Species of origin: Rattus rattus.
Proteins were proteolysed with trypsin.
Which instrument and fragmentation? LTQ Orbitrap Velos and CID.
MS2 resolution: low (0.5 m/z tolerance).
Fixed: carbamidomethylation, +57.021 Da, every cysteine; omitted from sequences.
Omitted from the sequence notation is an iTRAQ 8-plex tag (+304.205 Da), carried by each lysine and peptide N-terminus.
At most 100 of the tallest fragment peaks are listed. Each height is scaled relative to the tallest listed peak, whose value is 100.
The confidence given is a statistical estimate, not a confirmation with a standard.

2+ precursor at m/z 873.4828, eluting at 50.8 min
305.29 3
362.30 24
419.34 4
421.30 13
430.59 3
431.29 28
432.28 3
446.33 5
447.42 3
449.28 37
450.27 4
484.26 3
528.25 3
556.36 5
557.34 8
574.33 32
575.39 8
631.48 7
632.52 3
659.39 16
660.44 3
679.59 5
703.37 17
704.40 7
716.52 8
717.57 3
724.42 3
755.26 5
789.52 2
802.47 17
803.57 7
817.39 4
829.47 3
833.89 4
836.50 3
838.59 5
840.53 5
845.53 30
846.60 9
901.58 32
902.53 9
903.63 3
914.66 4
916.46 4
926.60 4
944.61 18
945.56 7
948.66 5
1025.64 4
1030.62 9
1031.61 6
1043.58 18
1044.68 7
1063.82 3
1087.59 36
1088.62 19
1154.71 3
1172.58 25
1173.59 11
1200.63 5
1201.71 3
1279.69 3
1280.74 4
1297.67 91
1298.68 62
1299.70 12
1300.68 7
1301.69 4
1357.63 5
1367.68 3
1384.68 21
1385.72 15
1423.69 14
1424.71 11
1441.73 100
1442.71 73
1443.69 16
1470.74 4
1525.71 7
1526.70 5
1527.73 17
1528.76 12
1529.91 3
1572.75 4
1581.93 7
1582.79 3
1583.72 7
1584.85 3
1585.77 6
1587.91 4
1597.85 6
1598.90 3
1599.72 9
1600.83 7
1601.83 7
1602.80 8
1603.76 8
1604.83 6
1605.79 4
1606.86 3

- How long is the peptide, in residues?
  Residues: 14.

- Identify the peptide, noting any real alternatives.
  #1 GSPLGEVVEQGLTR, 99%

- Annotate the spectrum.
  b(1)	362.30
a(2)	421.30
b(2)-H2O	431.29
y(4)	446.33
b(2)	449.28
b(2)+i	450.27
b(3)-H2O	528.25
y(5)-H2O	556.36
y(5)-NH3	557.34
y(5)	574.33
y(5)+i	575.39
a(4)	631.48
b(4)	659.39
b(4)+i	660.44
y(6)	703.37
y(6)+i	704.40
b(5)	716.52
b(5)+i	717.57
y(7)	802.47
y(7)+i	803.57
a(6)	817.39
b(6)	845.53
b(6)+i	846.60
y(8)	901.58
y(8)+i	902.53
b(7)-H2O	926.60
b(7)	944.61
b(7)+i	945.56
b(8)-H2O	1025.64
y(9)	1030.62
y(9)+i	1031.61
b(8)	1043.58
b(8)+i	1044.68
y(10)	1087.59
y(10)+i	1088.62
b(9)-H2O	1154.71
b(9)	1172.58
b(9)+i	1173.59
y(11)	1200.63
y(11)+i	1201.71
y(12)-H2O	1279.69
y(12)-NH3	1280.74
y(12)	1297.67
y(12)+i	1298.68
b(10)	1300.68
b(10)+i	1301.69
b(11)	1357.63
y(13)-NH3	1367.68
y(13)	1384.68
y(13)+i	1385.72
b(12)	1470.74

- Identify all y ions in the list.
  y4, y5, y6, y7, y8, y9, y10, y11, y12 and y13.

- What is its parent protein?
  Small ribosomal subunit protein mS29 (Dap3, A0A0G2K264, Rattus norvegicus), residues 217 to 230.

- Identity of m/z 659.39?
  The peak at m/z 659.39 is assigned to b(4), which represents the first 4 residues (GSPL), charge 1+.